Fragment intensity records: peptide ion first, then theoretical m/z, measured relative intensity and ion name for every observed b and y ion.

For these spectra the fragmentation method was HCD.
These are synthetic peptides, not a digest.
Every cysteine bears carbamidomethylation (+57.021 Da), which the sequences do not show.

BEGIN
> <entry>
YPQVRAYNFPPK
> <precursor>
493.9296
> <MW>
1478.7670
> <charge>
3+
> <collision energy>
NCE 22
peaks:
1. m/z 147.1128 (I=4.6) [y1]
2. m/z 244.1656 (I=6.4) [y2]
3. m/z 261.1234 (I=7.8) [b2]
4. m/z 341.2183 (I=2.5) [y3]
5. m/z 488.2504 (I=31.0) [b4]
6. m/z 496.7693 (I=2.3) [y8^2]
7. m/z 546.3035 (I=6.3) [y9^2]
8. m/z 570.2853 (I=6.1) [b9^2]
9. m/z 610.3328 (I=39.2) [y10^2]
10. m/z 618.8116 (I=2.3) [b10^2]
11. m/z 658.8591 (I=100.0) [y11^2]
12. m/z 1139.5632 (I=1.8) [b9]
END

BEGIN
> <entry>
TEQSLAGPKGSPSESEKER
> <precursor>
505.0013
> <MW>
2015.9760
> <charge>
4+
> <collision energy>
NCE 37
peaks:
1. m/z 175.1190 (I=56.6) [y1]
2. m/z 231.0975 (I=58.0) [b2]
3. m/z 304.1616 (I=18.3) [y2]
4. m/z 324.6692 (I=40.8) [y5^2]
5. m/z 389.1905 (I=4.6) [y6^2]
6. m/z 432.2565 (I=50.8) [y3]
7. m/z 432.7065 (I=4.6) [y7^2]
8. m/z 444.2248 (I=8.8) [y12^3]
9. m/z 463.2319 (I=26.6) [y13^3]
10. m/z 481.2329 (I=51.0) [y8^2]
11. m/z 486.9109 (I=27.6) [y14^3]
12. m/z 524.6057 (I=10.0) [y15^3]
13. m/z 524.7489 (I=9.5) [y9^2]
14. m/z 553.2596 (I=10.7) [y10^2]
15. m/z 553.6163 (I=23.8) [y16^3]
16. m/z 561.2991 (I=35.4) [y4]
17. m/z 596.3025 (I=6.1) [y17^3]
18. m/z 617.3071 (I=18.7) [y11^2]
19. m/z 648.3311 (I=100.0) [y5]
20. m/z 665.8335 (I=34.8) [y12^2]
21. m/z 685.3333 (I=15.4) [b14^2]
22. m/z 694.3442 (I=55.9) [y13^2]
23. m/z 729.8628 (I=73.2) [y14^2]
24. m/z 777.3737 (I=41.4) [y6]
25. m/z 786.4048 (I=26.1) [y15^2]
26. m/z 829.9208 (I=36.2) [y16^2]
27. m/z 864.4058 (I=44.2) [y7]
28. m/z 961.4585 (I=67.9) [y8]
29. m/z 1048.4906 (I=16.0) [y9]
30. m/z 1105.5120 (I=46.1) [y10]
END

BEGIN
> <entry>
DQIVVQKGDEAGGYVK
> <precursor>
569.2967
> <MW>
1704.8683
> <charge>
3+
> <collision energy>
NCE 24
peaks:
1. m/z 147.1128 (I=2.6) [y1]
2. m/z 244.0928 (I=61.0) [b2]
3. m/z 246.1812 (I=1.0) [y2]
4. m/z 262.1474 (I=0.3) [y5^2]
5. m/z 297.6659 (I=0.4) [y6^2]
6. m/z 357.1768 (I=18.4) [b3]
7. m/z 409.2445 (I=0.3) [y3]
8. m/z 434.7480 (I=0.4) [b8^2]
9. m/z 456.2453 (I=6.3) [b4]
10. m/z 466.2660 (I=0.8) [y4]
11. m/z 492.2614 (I=0.5) [b9^2]
12. m/z 512.2589 (I=5.2) [y10^2]
13. m/z 523.2875 (I=4.4) [y5]
14. m/z 555.3137 (I=1.4) [b5]
15. m/z 556.7828 (I=0.8) [b10^2]
16. m/z 576.2882 (I=10.3) [y11^2]
17. m/z 592.3013 (I=0.5) [b11^2]
18. m/z 594.3246 (I=3.8) [y6]
19. m/z 625.8224 (I=49.3) [y12^2]
20. m/z 675.3566 (I=100.0) [y13^2]
21. m/z 683.3723 (I=0.3) [b6]
22. m/z 723.3672 (I=4.4) [y7]
23. m/z 731.8986 (I=83.0) [y14^2]
24. m/z 838.3941 (I=1.1) [y8]
25. m/z 895.4156 (I=6.6) [y9]
26. m/z 983.5156 (I=0.4) [b9]
27. m/z 1023.5106 (I=4.0) [y10]
28. m/z 1151.5691 (I=1.0) [y11]
29. m/z 1250.6376 (I=0.3) [y12]
END